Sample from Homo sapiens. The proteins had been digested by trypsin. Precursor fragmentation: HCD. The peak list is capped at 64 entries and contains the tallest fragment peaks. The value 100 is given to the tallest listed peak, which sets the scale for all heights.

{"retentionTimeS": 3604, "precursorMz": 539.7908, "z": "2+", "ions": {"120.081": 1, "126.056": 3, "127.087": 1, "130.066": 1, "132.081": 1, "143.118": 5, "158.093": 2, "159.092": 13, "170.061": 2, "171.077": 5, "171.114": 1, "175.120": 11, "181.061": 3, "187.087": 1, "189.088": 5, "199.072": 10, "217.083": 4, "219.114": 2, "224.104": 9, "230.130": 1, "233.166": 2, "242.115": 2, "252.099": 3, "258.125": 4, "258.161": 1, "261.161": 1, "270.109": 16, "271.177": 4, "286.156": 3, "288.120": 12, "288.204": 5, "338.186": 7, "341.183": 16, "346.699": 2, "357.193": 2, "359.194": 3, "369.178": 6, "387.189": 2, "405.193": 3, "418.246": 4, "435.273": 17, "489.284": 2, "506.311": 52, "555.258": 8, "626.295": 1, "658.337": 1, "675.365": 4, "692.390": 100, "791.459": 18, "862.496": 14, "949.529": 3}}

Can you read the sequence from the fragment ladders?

With m/z 539.7908 and charge 2+, the precursor has a neutral mass of 1077.567 Da.

y ions: C-terminus first, starting mass water plus a proton (19.018):
y1 175.120: +156.102 = R
y2 288.204: +113.084 = L/I
y3 435.273: +147.069 = F
y4 506.311: +71.038 = A
y5 692.390: +186.079 = W
y6 791.459: +99.069 = V
y7 862.496: +71.037 = A
y8 949.529: +87.033 = S
Subtracting the last y ion from MH+: 129.05 = E

Reading the b ions from the N-terminus, with a proton (1.007) as the start:
b2 217.083: +216.076 = a gap (could be D + T, or E + S, in either order)
b3 288.120: +71.037 = A
b4 387.189: +99.069 = V

Calculated mass 1077.561 Da; matched peptide ESAVWAFLR. The mass differences alone cannot distinguish L from I.

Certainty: 0.99
Annotation:
692.390 → y5
506.311 → y4
791.459 → y6
435.273 → y3
270.109 → b3-H2O
862.496 → y7
159.092 → Imm-W
288.120 → b3
175.120 → y1
199.072 → b2-H2O
555.258 → b5-H2O
338.186 → y5-NH3 2+
369.178 → b4-H2O
143.118 → internal AV-CO
288.204 → y2
189.088 → a2
271.177 → y2-NH3
217.083 → b2
675.365 → y5-NH3
258.125 → internal WA
418.246 → y3-NH3
949.529 → y8
359.194 → a4
405.193 → internal WAF
286.156 → internal VW
346.699 → y5 2+
489.284 → y4-NH3
357.193 → internal AVW
387.189 → b4
158.093 → y1-NH3
233.166 → internal FL-CO
219.114 → internal AF
626.295 → b6-H2O
230.130 → internal WA-CO
261.161 → internal FL
120.081 → Imm-F
258.161 → internal VW-CO
171.114 → internal AV